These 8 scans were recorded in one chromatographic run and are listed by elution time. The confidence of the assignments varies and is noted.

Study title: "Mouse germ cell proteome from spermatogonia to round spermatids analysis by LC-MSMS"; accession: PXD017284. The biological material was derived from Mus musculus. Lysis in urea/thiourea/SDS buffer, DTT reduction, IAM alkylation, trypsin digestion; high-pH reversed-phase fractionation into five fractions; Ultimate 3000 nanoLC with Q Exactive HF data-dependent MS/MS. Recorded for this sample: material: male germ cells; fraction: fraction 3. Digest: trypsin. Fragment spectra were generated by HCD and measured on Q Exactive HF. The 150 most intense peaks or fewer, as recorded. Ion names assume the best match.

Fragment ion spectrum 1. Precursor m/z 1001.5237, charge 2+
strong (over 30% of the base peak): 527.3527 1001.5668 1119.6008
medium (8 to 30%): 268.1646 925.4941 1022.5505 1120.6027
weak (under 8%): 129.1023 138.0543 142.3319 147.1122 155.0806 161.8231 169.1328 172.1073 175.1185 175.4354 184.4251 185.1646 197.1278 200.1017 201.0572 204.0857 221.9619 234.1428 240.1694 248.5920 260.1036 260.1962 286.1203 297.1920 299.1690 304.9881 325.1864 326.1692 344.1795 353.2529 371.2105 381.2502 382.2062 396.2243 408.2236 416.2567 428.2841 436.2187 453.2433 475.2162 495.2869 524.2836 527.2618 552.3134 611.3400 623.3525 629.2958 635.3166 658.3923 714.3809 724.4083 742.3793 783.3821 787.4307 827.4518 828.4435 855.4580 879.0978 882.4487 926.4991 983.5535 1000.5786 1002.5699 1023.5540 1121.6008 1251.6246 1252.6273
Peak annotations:
| m/z | ion |
|---|---|
| 147.1122 | y1 +K |
| 234.1428 | y2 +S |
| 828.4435 | y8 |
| 925.4941 | y9 +P |
| 1022.5505 | y10 +P |
| 1119.6008 | y11 +P |
| 260.1036 | b2 +MQ |
| 783.3821 | b8 |
| 882.4487 | b9 +V |
| 129.1023 | y1-H2O |
| 827.4518 | y17-NH3++ |
| 268.1646 | int(AVP) |
| 299.1690 | int(VQA) |
| 325.1864 | int(PVQ) |
| 382.2062 | int(GPVQ) |
| 396.2243 | int(PVQA) |
| 926.4991 | y9 isotope |
| 1023.5540 | y10 isotope |
| 1120.6027 | y11 isotope |
| 1121.6008 | y11 2nd isotope |
Candidate peptides:
1) MQAGPVQAVPPPPPVATESK with an M+1 precursor	75%
Observed mass: 2001.033 Da (M+1 peak)

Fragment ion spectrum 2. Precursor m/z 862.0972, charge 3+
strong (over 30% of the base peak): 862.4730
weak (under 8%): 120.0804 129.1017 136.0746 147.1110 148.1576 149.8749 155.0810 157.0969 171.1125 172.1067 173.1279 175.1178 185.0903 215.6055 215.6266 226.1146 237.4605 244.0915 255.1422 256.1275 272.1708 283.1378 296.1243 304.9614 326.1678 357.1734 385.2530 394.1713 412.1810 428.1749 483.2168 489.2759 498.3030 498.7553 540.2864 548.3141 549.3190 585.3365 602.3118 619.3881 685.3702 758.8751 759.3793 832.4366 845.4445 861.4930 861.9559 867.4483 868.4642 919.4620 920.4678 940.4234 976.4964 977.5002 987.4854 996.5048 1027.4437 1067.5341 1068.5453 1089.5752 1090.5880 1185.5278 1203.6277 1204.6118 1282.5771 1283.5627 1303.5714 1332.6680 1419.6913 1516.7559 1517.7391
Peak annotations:
| m/z | ion |
|---|---|
| 175.1178 | y1 +R |
| 272.1708 | y2 +P |
| 385.2530 | y3 +L |
| 548.3141 | y4 +Y |
| 685.3702 | y5 +H |
| 832.4366 | y6 +F |
| 919.4620 | y7 +S |
| 976.4964 | y8 +G |
| 1089.5752 | y9 +L |
| 1203.6277 | y10 +N |
| 602.3118 | y10++ |
| 1332.6680 | y11 +E |
| 1419.6913 | y12 +S |
| 1516.7559 | y13 +P |
| 758.8751 | y13++ |
| 498.3030 | b5 |
| 585.3365 | b6 +S |
| 867.4483 | b9 +PGQ |
| 996.5048 | b10 +E |
| 498.7553 | b10++ |
| 1067.5341 | b11 +A |
| 255.1422 | y2-NH3 |
| 155.0810 | int(PG) |
| 157.0969 | int(SP-CO) |
| 171.1125 | int(GL) |
| 185.0903 | int(SP) |
| 244.0915 | int(EN) |
| 256.1275 | int(ASP) |
| 283.1378 | int(PGQ) |
| 357.1734 | int(ENL) |
| 412.1810 | int(PGQE) |
| 428.1749 | int(PSEN) |
| 483.2168 | int(PGQEA) |
| 120.0804 | immonium F |
| 136.0746 | immonium Y |
| 549.3190 | y4 isotope |
| 759.3793 | y13++ isotope |
| 920.4678 | y7 isotope |
| 977.5002 | y8 isotope |
| 1068.5453 | b11 isotope |
| 1090.5880 | y9 isotope |
Candidate peptides:
1) KGLQASPGQEAPSENLGSFHYLPR with an M+1 precursor	99%
Protein: DNA excision repair protein ERCC-6-like (Ercc6l, Q8BHK9); Position in protein: 847-870; Observed mass: 2583.270 Da (M+1 peak)

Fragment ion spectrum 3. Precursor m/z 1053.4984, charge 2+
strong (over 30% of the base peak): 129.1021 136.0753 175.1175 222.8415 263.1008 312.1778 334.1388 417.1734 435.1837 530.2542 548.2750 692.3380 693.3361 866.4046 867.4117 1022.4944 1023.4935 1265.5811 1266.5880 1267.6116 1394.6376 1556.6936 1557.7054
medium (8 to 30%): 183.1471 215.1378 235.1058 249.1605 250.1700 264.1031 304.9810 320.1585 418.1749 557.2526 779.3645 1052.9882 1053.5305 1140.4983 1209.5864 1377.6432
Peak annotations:
| m/z | ion |
|---|---|
| 175.1175 | y1 +R |
| 312.1778 | y2 +H |
| 692.3380 | y6 |
| 779.3645 | y7 +S |
| 866.4046 | y8 +S |
| 1022.4944 | y10 +GV |
| 1265.5811 | y12 +GW |
| 1556.6936 | y14 +YQ |
| 263.1008 | b2 +DF |
| 334.1388 | b3 +A |
| 435.1837 | b4 +T |
| 548.2750 | b5 +L |
| 417.1734 | b4-H2O |
| 530.2542 | b5-H2O |
| 1394.6376 | b13-H2O |
| 235.1058 | a2 |
| 215.1378 | int(TL) |
| 320.1585 | int(FAT) |
| 136.0753 | immonium Y |
| 264.1031 | b2 isotope |
| 418.1749 | b4-H2O isotope |
| 693.3361 | y6 isotope |
| 867.4117 | y8 isotope |
| 1023.4935 | y10 isotope |
| 1266.5880 | y12 isotope |
| 1557.7054 | y14 isotope |
Candidate peptides:
1) DFATLYQGWGVSSPGPEHR with an M+2 precursor	70%
2) DFATLYQ(+0.98)GWGVSSPGPEHR with an M+1 precursor	30%
Either deamidation, or the instrument picked a heavier isotope.
Observed mass: 2104.982 Da (M+2 peak)

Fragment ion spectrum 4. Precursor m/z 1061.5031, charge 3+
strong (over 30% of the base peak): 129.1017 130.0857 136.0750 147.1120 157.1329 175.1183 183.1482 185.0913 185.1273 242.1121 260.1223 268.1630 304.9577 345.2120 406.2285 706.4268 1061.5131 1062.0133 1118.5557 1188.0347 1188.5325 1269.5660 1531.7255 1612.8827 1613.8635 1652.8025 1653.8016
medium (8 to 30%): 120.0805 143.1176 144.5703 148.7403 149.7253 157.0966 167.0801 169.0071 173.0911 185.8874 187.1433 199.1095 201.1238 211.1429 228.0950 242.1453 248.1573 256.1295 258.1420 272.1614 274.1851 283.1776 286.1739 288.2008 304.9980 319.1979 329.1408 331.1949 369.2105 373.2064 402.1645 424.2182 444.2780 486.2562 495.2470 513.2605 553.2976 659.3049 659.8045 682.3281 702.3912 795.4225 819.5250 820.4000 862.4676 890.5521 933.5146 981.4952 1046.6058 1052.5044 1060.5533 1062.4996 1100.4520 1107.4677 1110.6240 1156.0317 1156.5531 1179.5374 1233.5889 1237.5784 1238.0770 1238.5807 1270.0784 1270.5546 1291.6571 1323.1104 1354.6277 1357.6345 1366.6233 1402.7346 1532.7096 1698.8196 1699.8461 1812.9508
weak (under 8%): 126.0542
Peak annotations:
| m/z | ion |
|---|---|
| 147.1120 | y1 +K |
| 248.1573 | y2 +T |
| 319.1979 | y3 +A |
| 406.2285 | y4 +S |
| 553.2976 | y5 +F |
| 682.3281 | y6 +E |
| 795.4225 | y7 +L |
| 981.4952 | y8 +W |
| 1118.5557 | y9 +H |
| 1233.5889 | y10 +D |
| 1188.0347 | y20++ |
| 1269.5660 | y21++ +Y |
| 1354.6277 | y23++ +GL |
| 185.1273 | b2 +IA |
| 286.1739 | b3 +T |
| 129.1017 | y1-H2O |
| 130.0857 | y1-NH3 |
| 1179.5374 | y20-NH3++ |
| 1237.5784 | y21-CH4SO++ |
| 268.1630 | b3-H2O |
| 369.2105 | b4-H2O |
| 513.2605 | b6-H2O |
| 157.1329 | a2 |
| 242.1121 | int(SAT-H2O) |
| 258.1420 | int(SGL) |
| 260.1223 | int(SAT) |
| 120.0805 | immonium F |
| 136.0750 | immonium Y |
| 1188.5325 | y20++ isotope |
| 1238.0770 | y21-CH4SO++ isotope |
| 1238.5807 | y21-CH4SO++ 2nd isotope |
| 1270.0784 | y21++ isotope |
Candidate peptides:
1) IATTSGLYGTNLM(+15.99)EHTEIDHWLEFSATK with an M+1 precursor	99%
Protein: Bifunctional glutamate/proline--tRNA ligase (Eprs1, Q8CGC7); Position in protein: 61-88; Observed mass: 3181.487 Da (M+1 peak)

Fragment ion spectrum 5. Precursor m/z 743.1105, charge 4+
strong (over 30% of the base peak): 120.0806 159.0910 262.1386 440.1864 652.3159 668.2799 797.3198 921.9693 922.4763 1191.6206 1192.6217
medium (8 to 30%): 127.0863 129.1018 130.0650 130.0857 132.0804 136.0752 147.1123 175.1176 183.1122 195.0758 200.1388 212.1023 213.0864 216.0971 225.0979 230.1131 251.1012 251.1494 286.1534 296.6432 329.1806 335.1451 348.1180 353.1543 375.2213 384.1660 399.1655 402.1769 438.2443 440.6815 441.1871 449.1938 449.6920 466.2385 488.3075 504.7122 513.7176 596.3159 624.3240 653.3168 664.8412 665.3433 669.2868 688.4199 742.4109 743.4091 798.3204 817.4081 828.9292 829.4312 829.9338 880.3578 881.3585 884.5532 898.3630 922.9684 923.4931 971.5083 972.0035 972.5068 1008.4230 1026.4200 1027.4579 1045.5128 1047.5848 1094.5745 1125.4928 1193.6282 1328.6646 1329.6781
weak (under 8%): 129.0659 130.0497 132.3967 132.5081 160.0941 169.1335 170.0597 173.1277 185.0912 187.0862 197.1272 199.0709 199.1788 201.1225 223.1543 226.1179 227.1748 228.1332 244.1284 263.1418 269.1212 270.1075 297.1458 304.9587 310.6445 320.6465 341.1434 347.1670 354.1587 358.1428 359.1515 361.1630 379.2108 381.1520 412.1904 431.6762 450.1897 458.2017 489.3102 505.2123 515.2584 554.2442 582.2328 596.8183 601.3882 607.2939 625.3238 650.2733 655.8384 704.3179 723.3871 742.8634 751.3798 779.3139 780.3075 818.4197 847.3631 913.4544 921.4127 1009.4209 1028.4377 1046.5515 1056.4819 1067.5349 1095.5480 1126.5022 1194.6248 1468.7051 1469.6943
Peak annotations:
| m/z | ion |
|---|---|
| 147.1123 | y1 +K |
| 262.1386 | y2 +D |
| 375.2213 | y3 +L |
| 488.3075 | y4 +L |
| 601.3882 | y5 +L |
| 688.4199 | y6 +S |
| 1094.5745 | y10 |
| 1191.6206 | y11 +P |
| 596.3159 | y11++ |
| 1328.6646 | y12 +H |
| 664.8412 | y12++ |
| 828.9292 | y15++ +SQL |
| 921.9693 | y16++ +W |
| 971.5083 | y17++ +V |
| 216.0971 | b2 +SQ |
| 353.1543 | b3 +H |
| 440.1864 | b4 +S |
| 269.1212 | b5++ +P |
| 668.2799 | b6 +M |
| 797.3198 | b7 +E |
| 399.1655 | b7++ |
| 898.3630 | b8 +T |
| 449.6920 | b8++ |
| 1026.4200 | b9 +Q |
| 513.7176 | b9++ |
| 1125.4928 | b10 +V |
| 129.1018 | y1-H2O |
| 130.0857 | y1-NH3 |
| 244.1284 | y2-H2O |
| 655.8384 | y12-H2O++ |
| 913.4544 | y16-NH3++ |
| 199.0709 | b2-NH3 |
| 335.1451 | b3-H2O |
| 650.2733 | b6-H2O |
| 779.3139 | b7-H2O |
| 880.3578 | b8-H2O |
| 440.6815 | b8-H2O++ |
| 1008.4230 | b9-H2O |
| 504.7122 | b9-H2O++ |
| 554.2442 | b10-H2O++ |
| 412.1904 | a4 |
| 173.1277 | int(SL-CO) |
| 183.1122 | int(SL-H2O) |
| 185.0912 | int(SP) |
| 199.1788 | int(LL-CO) |
| 200.1388 | int(QV-CO) |
| 201.1225 | int(SL) |
| 212.1023 | int(TQ-H2O) |
| 223.1543 | int(LH-CO) |
| 225.0979 | int(HS) |
| 227.1748 | int(LL) |
| 228.1332 | int(QV) |
| 230.1131 | int(TQ) |
| 251.1494 | int(LH) |
| 270.1075 | int(PGD) |
| 286.1534 | int(VW) |
| 329.1806 | int(TQV) |
| 341.1434 | int(ETQ-H2O) |
| 358.1428 | int(PME) |
| 359.1515 | int(ETQ) |
| 384.1660 | int(WSQ-H2O) |
| 402.1769 | int(WSQ) |
| 466.2385 | int(SQLH) |
| 515.2584 | int(TQVW) |
| 120.0806 | immonium F |
| 159.0910 | immonium W |
| 160.0941 | immonium W isotope |
| 263.1418 | y2 isotope |
| 354.1587 | b3 isotope |
| 441.1871 | b8-H2O++ isotope |
| 450.1897 | b8++ isotope |
| 489.3102 | y4 isotope |
| 505.2123 | b9-H2O++ isotope |
| 596.8183 | y11++ isotope |
| 665.3433 | y12++ isotope |
| 669.2868 | b6 isotope |
| 798.3204 | b7 isotope |
| 829.4312 | y15++ isotope |
| 829.9338 | y15++ 2nd isotope |
| 881.3585 | b8-H2O isotope |
| 922.4763 | y16++ isotope |
| 972.0035 | y17++ isotope |
| 972.5068 | y17++ 2nd isotope |
| 1009.4209 | b9-H2O isotope |
| 1126.5022 | b10 isotope |
| 1192.6217 | y11 isotope |
| 1193.6282 | y11 2nd isotope |
| 1194.6248 | y11 3rd isotope |
| 1329.6781 | y12 isotope |
Candidate peptides:
1) SQHSPMETQVWSQLHPGDSFSLLLDK with an M+2 precursor	99%
Protein: Aprataxin and PNK-like factor (Aplf, Q9D842); Position in protein: 70-95; Observed mass: 2968.413 Da (M+2 peak)

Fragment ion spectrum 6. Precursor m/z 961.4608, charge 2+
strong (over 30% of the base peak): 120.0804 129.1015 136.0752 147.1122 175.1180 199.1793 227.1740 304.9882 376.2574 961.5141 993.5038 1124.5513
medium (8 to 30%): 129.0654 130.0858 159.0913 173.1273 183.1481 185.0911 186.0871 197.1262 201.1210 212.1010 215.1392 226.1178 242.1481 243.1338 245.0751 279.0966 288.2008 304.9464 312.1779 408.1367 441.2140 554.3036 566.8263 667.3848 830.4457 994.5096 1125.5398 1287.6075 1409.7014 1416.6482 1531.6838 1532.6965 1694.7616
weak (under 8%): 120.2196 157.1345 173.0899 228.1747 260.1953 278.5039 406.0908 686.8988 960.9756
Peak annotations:
| m/z | ion |
|---|---|
| 175.1180 | y1 +R |
| 312.1779 | y2 +H |
| 441.2140 | y3 +E |
| 554.3036 | y4 +I |
| 667.3848 | y5 +L |
| 830.4457 | y6 +Y |
| 993.5038 | y7 +Y |
| 1124.5513 | y8 +M |
| 1287.6075 | y9 +Y |
| 1416.6482 | y10 +E |
| 1531.6838 | y11 +D |
| 1694.7616 | y12 +Y |
| 227.1740 | b2 +LL |
| 199.1793 | a2 |
| 215.1392 | int(IE-CO) |
| 243.1338 | int(IE) |
| 245.0751 | int(DE) |
| 279.0966 | int(YD) |
| 408.1367 | int(YDE) |
| 136.0752 | immonium Y |
| 228.1747 | b2 isotope |
| 994.5096 | y7 isotope |
| 1532.6965 | y11 isotope |
Candidate peptides:
1) LLYDEYMYYLIEHR with an M+1 precursor	99%
Protein: MHC class II regulatory factor RFX1 (Rfx1, P48377); Position in protein: 864-877; Observed mass: 1920.907 Da (M+1 peak)

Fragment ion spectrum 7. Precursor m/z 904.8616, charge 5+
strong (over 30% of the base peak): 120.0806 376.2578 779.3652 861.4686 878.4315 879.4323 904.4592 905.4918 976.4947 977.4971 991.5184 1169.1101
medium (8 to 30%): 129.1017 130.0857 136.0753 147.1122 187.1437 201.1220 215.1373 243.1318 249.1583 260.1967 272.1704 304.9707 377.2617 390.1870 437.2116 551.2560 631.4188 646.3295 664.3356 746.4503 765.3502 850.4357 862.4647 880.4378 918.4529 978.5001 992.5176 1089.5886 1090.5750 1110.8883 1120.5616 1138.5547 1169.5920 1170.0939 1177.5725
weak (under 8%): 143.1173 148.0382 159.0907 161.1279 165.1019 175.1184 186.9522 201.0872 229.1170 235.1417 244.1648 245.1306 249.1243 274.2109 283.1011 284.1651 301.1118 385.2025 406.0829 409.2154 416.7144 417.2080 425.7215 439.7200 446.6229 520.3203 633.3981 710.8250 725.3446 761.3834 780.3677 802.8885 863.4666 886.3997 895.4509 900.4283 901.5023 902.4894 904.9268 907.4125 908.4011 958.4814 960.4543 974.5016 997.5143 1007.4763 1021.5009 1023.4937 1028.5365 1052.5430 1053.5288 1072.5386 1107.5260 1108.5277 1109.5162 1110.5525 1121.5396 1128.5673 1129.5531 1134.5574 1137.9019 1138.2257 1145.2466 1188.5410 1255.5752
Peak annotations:
| m/z | ion |
|---|---|
| 175.1184 | y1 +R |
| 664.3356 | y5 |
| 779.3652 | y6 +D |
| 390.1870 | y6++ |
| 878.4315 | y7 +V |
| 439.7200 | y7++ |
| 991.5184 | y8 +L |
| 229.1170 | b2 +N(+0.98)L |
| 1072.5386 | b29+++ |
| 974.5016 | y8-NH3 |
| 1110.5525 | b19-H2O++ |
| 201.1220 | a2 |
| 120.0806 | immonium F |
| 159.0907 | immonium W |
| 780.3677 | y6 isotope |
| 879.4323 | y7 isotope |
| 880.4378 | y7 2nd isotope |
| 992.5176 | y8 isotope |
Candidate peptides:
1) N(+0.98)LLEM(+15.99)TFEC(+57.02)QNLGKLTTVQIGHDNSGLLAKWLVDC(+57.02)VMVR	30%
2) NLLEM(+15.99)TFEC(+57.02)QNLGKLTTVQIGHDNSGLLAKWLVDC(+57.02)VMVR with an M+1 precursor	25%
Either deamidation, or the instrument picked a heavier isotope.
Observed mass: 4519.272 Da

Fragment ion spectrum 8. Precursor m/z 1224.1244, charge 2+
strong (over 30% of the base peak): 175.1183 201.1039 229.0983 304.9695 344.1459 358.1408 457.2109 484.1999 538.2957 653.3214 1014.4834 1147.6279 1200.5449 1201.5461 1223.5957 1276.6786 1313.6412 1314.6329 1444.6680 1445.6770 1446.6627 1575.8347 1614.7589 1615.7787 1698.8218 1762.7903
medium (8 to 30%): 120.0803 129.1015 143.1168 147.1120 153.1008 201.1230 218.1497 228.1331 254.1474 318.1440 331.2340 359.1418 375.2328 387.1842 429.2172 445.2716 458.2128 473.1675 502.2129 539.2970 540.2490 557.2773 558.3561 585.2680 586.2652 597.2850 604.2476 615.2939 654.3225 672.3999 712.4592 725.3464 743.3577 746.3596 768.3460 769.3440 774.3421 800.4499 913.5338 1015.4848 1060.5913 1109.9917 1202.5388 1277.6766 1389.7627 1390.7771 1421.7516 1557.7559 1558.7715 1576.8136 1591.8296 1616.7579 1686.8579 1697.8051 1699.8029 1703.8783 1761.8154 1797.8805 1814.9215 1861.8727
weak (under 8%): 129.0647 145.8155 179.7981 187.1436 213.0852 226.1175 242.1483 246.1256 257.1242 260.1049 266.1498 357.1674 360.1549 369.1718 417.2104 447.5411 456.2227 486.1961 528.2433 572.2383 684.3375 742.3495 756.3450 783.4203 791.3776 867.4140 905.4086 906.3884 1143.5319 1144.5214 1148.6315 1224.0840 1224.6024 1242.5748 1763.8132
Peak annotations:
| m/z | ion |
|---|---|
| 147.1120 | y1 +K |
| 218.1497 | y2 +A |
| 331.2340 | y3 +L |
| 445.2716 | y4 +N |
| 558.3561 | y5 +L |
| 672.3999 | y6 +N |
| 800.4499 | y7 +Q |
| 913.5338 | y8 +I |
| 1060.5913 | y9 +F |
| 1147.6279 | y10 +S |
| 1276.6786 | y11 +E |
| 1389.7627 | y12 +L |
| 1575.8347 | y14 +GE |
| 1703.8783 | y15 +Q |
| 387.1842 | b4 |
| 502.2129 | b5 +D |
| 615.2939 | b6 +L |
| 743.3577 | b7 +Q |
| 129.1015 | y1-H2O |
| 201.1230 | y2-NH3 |
| 783.4203 | y7-NH3 |
| 1686.8579 | y15-NH3 |
| 1814.9215 | y16-NH3 |
| 254.1474 | b3-H2O |
| 369.1718 | b4-H2O |
| 484.1999 | b5-H2O |
| 597.2850 | b6-H2O |
| 725.3464 | b7-H2O |
| 120.0803 | immonium F |
| 1148.6315 | y10 isotope |
| 1277.6766 | y11 isotope |
| 1390.7771 | y12 isotope |
Candidate peptides:
1) GTIDDLQQGELESFIQNLNLAK with an M+1 precursor	99%
Protein: CCAAT/enhancer-binding protein zeta (Cebpz, P53569); Position in protein: 74-95; Observed mass: 2446.234 Da (M+1 peak)